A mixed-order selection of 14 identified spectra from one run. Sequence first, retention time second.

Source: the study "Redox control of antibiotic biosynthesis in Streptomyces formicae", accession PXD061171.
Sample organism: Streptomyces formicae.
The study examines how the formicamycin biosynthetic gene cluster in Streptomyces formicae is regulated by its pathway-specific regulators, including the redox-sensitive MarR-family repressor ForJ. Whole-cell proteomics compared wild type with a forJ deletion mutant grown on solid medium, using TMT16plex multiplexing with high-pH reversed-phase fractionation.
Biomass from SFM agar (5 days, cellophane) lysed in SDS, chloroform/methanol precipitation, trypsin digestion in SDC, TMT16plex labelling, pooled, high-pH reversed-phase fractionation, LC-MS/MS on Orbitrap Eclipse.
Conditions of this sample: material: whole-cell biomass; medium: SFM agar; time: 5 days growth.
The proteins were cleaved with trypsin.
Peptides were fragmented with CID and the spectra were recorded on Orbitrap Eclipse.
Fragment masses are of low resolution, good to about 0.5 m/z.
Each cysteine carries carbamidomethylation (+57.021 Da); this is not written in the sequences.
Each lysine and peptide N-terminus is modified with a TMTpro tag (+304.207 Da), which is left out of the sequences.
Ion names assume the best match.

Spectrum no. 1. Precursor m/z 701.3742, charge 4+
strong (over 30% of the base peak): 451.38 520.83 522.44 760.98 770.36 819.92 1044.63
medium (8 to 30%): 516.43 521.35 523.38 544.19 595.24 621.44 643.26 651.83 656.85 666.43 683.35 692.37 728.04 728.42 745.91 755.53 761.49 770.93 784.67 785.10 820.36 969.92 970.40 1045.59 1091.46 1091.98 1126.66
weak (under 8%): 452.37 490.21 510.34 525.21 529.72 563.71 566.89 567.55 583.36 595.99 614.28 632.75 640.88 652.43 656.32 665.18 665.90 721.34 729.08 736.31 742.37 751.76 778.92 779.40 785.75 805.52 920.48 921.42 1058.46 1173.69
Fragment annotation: y1 (451.38); y2 (522.44); y3 (621.44); y10++ (745.91); b3 (666.43); b4 (779.40); b7 (1126.66); b10++ (770.36); b11++ (819.92); b13++ (970.40); b15++ (1091.98); b4-H2O or b10-H2O++ (761.49); y1 13C (452.37); y2 13C (523.38)
ID: VDFIEAM(+15.99)WQVVNWQDVAK (prob. 0.99)
RT: 102.1 min

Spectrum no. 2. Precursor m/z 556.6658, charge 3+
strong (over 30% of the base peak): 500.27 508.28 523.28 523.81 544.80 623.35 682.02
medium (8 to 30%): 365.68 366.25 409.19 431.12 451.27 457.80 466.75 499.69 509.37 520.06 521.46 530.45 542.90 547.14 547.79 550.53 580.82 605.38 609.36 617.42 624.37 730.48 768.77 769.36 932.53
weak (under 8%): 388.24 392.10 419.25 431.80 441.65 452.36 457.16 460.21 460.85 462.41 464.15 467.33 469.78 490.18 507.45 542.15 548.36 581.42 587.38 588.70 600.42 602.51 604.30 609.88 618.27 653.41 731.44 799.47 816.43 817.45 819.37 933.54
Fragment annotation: y1 (451.27); y2 (508.28); y3 (623.35); y6++ (469.78); b4 (617.42); b5 (730.48); b5++ (365.68); b6 (817.45); b6++ (409.19); b7 (932.53); b7++ (466.75); b8++ (523.28); b9++ (580.82); b10++ (609.36); y3-H2O (605.38); b6-H2O (799.47); b7-H2O++ (457.80); y1 13C (452.36); y2 13C (509.37); b4 13C (618.27); y3 13C (624.37); b5 13C (731.44); b7 13C (933.54)
ID: VAAALSDLDGK (prob. 0.99)
RT: 79.5 min

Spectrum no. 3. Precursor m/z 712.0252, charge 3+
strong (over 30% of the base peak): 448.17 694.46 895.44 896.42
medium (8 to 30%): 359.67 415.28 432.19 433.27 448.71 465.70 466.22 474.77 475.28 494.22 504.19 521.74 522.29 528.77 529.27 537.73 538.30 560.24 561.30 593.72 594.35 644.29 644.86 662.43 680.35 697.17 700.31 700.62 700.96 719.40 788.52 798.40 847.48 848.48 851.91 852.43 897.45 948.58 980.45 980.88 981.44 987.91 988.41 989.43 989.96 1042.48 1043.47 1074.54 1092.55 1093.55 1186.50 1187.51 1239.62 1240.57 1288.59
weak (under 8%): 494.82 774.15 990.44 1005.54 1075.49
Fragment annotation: y3 (432.19); y4 (560.24); y6 (798.40); y7 (895.44); y7++ (448.17); y8 (1042.48); y8++ (521.74); y10 (1186.50); y10++ (593.72); b1 (433.27); b4 (662.43); b6 (847.48); b7 (948.58); b8 (1005.54); b9 (1092.55); b10 (1239.62); b16++ (980.45); y5-NH3 (680.35); b8-H2O++ (494.22); b9-H2O (1074.54); b9-H2O++ (537.73); y11++ or b4-H2O (644.29); b5 or b12++ (719.40); b6 13C (848.48)
ID: QAGTGQTGSFPTHQQER (prob. 0.99)
RT: 37.6 min

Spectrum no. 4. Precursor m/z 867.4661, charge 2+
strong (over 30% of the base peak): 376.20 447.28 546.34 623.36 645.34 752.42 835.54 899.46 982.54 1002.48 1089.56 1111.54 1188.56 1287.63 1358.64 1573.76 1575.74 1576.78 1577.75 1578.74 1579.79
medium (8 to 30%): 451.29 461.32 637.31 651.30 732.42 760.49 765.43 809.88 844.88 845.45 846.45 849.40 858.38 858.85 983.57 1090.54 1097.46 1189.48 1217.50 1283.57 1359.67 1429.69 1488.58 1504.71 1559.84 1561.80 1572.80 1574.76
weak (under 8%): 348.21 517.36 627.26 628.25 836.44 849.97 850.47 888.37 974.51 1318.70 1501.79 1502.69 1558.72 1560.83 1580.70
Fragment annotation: y5 (517.36); y6 (645.34); y7 (760.49); y8 (888.37); y9 (1002.48); y10 (1188.56); y11 (1287.63); y12 (1358.64); b1 (376.20); b2 (447.28); b3 (546.34); b4 (732.42); b5 (846.45); b6 (974.51); b7 (1089.56); b8 (1217.50); b9 (1318.70); b12 (1559.84); y6-H2O (627.26); a1 (348.21); precursor-H2O++ (858.38); b7 13C (1090.54); y10 13C (1189.48); y12 13C (1359.67); b12 13C (1560.83)
ID: AAVWNQDQTGLAR (prob. 0.99)
RT: 60.4 min

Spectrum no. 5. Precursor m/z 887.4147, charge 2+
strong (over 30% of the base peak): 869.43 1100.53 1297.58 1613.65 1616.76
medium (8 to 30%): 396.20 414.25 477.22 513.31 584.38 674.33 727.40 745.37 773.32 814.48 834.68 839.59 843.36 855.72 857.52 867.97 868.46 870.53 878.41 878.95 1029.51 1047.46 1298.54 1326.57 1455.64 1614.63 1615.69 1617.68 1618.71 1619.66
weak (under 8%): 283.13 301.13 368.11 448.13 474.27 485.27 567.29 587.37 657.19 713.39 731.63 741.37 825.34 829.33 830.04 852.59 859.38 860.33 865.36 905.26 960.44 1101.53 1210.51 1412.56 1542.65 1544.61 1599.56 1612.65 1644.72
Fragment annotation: y4 (448.13); y6 (674.33); y7 (745.37); y8 (859.38); y9 (960.44); y10 (1047.46); y11 (1210.51); y12 (1297.58); y13 (1412.56); b2 (477.22); b4 (727.40); b5 (814.48); b7 (1029.51); b8 (1100.53); b10 (1326.57); b11 (1455.64); b12 (1542.65); y3-H2O (301.13); precursor-H2O++ (878.41); b8 13C (1101.53); y12 13C (1298.54)
ID: GDSYSTNAPEESGR (prob. 0.99)
RT: 37.5 min

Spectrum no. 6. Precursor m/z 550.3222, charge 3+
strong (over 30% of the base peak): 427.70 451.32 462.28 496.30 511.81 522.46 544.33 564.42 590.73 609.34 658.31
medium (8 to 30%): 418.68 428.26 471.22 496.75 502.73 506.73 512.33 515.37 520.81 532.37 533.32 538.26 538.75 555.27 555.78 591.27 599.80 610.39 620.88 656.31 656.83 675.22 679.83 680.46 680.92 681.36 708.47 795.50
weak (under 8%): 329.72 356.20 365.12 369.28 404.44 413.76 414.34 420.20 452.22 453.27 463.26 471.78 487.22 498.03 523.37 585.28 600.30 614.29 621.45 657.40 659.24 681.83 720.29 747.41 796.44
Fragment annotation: y1 (451.32); y2 (522.46); y3 (609.34); y4 (708.47); y5 (795.50); y7++ (496.30); b1 (420.20); b3 (658.31); b3++ (329.72); b5++ (427.70); b6++ (471.22); b7++ (520.81); b8++ (564.42); b9++ (599.80); b6-H2O++ (462.28); b7-H2O++ (511.81); b8-H2O++ (555.27); precursor-H2O+++ (544.33); y1 13C (452.22); y2 13C (523.37); y3 13C (610.39); b3 13C (659.24); y5 13C (796.44)
ID: DHTPVSVSAK (prob. 0.99)
RT: 47.2 min

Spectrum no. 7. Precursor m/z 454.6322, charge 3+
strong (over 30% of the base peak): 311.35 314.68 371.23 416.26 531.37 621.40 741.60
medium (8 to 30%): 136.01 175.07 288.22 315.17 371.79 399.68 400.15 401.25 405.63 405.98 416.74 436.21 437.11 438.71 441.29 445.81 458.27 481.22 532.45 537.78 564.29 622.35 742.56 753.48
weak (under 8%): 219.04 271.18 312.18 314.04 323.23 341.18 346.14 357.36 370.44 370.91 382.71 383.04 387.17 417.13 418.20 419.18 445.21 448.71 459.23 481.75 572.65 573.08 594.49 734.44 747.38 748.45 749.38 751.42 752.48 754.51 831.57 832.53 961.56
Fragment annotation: y1 (175.07); y2 (288.22); y3 (401.25); y4 (458.27); y5 (621.40); y5++ (311.35); y6 (734.44); y7 (831.57); y7++ (416.26); b1 (418.20); b2 (531.37); b3++ (314.68); b4 (741.60); b4++ (371.23); b6 (961.56); b6++ (481.22); b7++ (537.78); b8++ (594.49); y2-NH3 (271.18); y4-NH3 (441.29); immonium Y (136.01); y4 13C (459.23); b2 13C (532.45); y5 13C (622.35); b4 13C (742.56)
ID: LLPLYGIIR (prob. 0.99)
RT: 101.5 min

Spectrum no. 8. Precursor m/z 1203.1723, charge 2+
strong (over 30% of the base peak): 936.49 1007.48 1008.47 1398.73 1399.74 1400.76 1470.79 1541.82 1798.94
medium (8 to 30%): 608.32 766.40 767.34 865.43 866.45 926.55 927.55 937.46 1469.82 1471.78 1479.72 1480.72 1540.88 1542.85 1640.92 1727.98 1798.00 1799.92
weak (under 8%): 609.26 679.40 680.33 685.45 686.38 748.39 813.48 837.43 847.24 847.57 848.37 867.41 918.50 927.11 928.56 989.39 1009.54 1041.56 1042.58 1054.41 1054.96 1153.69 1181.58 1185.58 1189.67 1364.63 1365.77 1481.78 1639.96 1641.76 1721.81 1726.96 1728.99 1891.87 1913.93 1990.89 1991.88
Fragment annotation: y7 (685.45); y8 (813.48); y9 (926.55); y10 (1041.56); y13 (1398.73); y14 (1469.82); y15 (1540.88); y16 (1639.96); y17 (1726.96); y18 (1798.00); b3 (608.32); b4 (679.40); b5 (766.40); b6 (865.43); b7 (936.49); b8 (1007.48); b11 (1364.63); b12 (1479.72); b5-H2O (748.39); b6-H2O (847.57); b6-NH3 (848.37); b7-H2O (918.50); b8-H2O (989.39); a6 (837.43); a10 (1189.67); b3 13C (609.26); b4 13C (680.33); b6 13C (866.45); b7 13C (937.46); b8 13C (1008.47); b11 13C (1365.77)
ID: TSDASVAAPLFDLQGLVAAVR (prob. 0.99)
RT: 108.0 min

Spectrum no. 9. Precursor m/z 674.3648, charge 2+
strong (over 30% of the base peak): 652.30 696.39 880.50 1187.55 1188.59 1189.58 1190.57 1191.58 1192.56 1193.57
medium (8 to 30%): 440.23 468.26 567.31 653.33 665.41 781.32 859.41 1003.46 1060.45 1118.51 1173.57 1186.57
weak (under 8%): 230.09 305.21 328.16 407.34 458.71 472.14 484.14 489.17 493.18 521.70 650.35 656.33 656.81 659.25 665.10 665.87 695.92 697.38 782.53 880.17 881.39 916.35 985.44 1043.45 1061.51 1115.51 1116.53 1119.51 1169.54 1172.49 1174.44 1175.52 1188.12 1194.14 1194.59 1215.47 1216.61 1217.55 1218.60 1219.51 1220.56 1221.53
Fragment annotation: y5 (489.17); y6 (652.30); y7 (781.32); y8 (880.50); b1 (468.26); b2 (567.31); b3 (696.39); b4 (859.41); b5 (916.35); b6 (1003.46); b7 (1060.45); b8 (1173.57); y3-NH3 (328.16); y5-NH3 (472.14); b6-H2O (985.44); a1 (440.23); precursor-H2O++ (665.41); y6 13C (653.33); b3 13C (697.38); y8 13C (881.39); b7 13C (1061.51); b8 13C (1174.44)
ID: YVEYGSGLR (prob. 0.99)
RT: 58.6 min

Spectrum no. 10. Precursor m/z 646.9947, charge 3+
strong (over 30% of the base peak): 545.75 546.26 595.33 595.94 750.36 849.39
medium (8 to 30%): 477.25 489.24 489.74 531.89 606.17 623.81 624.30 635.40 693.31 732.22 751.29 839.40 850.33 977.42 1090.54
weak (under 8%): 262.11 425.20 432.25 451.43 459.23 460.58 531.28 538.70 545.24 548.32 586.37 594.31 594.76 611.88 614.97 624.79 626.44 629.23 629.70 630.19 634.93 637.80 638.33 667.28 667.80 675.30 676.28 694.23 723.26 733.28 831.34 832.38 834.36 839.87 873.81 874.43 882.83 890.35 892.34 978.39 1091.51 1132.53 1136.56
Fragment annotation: y2 (262.11); y5 (606.17); y6 (693.31); y7 (750.36); y8 (849.39); y8++ (425.20); y11++ (538.70); b3 (548.32); b8 (977.42); b8++ (489.24); b9 (1090.54); b9++ (545.75); b10++ (595.33); b11++ (623.81); b12++ (667.28); b15++ (839.40); y6-H2O (675.30); y4 or b2 (477.25); y6 13C (694.23); y7 13C (751.29); y8 13C (850.33); b8 13C (978.39); b9 13C (1091.51)
ID: TAAEDAGGIVGSENTSR (prob. 0.99)
RT: 48.6 min

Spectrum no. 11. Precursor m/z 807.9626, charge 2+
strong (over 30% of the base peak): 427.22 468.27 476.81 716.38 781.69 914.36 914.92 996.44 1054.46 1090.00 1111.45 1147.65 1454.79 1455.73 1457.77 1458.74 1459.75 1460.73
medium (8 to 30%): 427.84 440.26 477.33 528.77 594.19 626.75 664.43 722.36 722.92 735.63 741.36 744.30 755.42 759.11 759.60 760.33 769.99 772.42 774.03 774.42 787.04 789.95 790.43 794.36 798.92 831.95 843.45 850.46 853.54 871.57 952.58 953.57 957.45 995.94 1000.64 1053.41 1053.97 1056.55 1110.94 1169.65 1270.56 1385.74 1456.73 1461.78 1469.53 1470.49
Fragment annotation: y7 (772.42); y8 (871.57); y9 (1000.64); y10 (1147.65); b1 (468.27); b3 (744.30); b4 (843.45); b5 (957.45); b6 (1056.55); b7 (1169.65); b8 (1270.56); y7-NH3 (755.42); y8-H2O (853.54); a1 (440.26); a3 (716.38); precursor-H2O++ (798.92)
ID: YFEVNVLTAVR (prob. 0.99)
RT: 90.0 min

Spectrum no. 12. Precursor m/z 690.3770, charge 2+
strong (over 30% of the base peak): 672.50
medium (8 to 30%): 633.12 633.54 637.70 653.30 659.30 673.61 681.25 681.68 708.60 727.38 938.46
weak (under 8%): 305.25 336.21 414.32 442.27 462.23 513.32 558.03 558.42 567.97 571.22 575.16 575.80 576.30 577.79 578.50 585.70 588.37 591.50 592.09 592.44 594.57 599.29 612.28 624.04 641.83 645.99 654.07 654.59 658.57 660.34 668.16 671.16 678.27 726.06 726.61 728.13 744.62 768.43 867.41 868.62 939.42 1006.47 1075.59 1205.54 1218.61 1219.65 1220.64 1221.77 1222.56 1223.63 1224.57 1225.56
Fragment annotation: y6 (653.30); y7 (768.43); y8 (867.41); y9 (938.46); b1 (442.27); b2 (513.32); b3 (612.28); b4 (727.38); a1 (414.32); precursor-H2O++ (681.68); y9 13C (939.42)
ID: HAVDAAHQAR (prob. 0.99)
RT: 24.2 min

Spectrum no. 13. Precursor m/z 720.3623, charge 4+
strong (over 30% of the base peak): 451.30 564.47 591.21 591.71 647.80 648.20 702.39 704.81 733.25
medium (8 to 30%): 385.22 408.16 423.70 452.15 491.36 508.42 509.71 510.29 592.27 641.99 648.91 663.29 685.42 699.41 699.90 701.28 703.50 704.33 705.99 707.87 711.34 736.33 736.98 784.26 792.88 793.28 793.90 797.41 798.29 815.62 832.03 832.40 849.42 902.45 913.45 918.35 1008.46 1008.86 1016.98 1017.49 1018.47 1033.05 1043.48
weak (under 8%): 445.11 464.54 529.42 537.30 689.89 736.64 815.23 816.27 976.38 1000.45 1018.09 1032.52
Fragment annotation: y3 (385.22); y5 (529.42); y7 (701.28); y8 (815.23); y10 (1043.48); y13++ (707.87); y14++ (736.33); y15++ (792.88); y16++ (849.42); y19++ (1016.98); b4 (733.25); b9++ (647.80); b14++ (918.35); b16++ (1032.52); y8-NH3 (798.29); b7-H2O (1000.45); b12++ or y8-H2O (797.41)
ID: SPEDIGDYLIGEEIDINGDGSPLR (prob. 0.99)
RT: 96.1 min

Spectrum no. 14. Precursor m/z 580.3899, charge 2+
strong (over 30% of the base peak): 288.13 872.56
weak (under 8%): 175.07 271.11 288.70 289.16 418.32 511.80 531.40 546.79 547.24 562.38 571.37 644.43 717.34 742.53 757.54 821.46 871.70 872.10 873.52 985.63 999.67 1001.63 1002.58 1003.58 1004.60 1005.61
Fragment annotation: y1 (175.07); y2 (288.13); y6 (742.53); b1 (418.32); b2 (531.40); b3 (644.43); b4 (757.54); b5 (872.56); b6 (985.63); y2-NH3 (271.11); b5 13C (873.52)
ID: LILLDLR (prob. 0.99)
RT: 94.7 min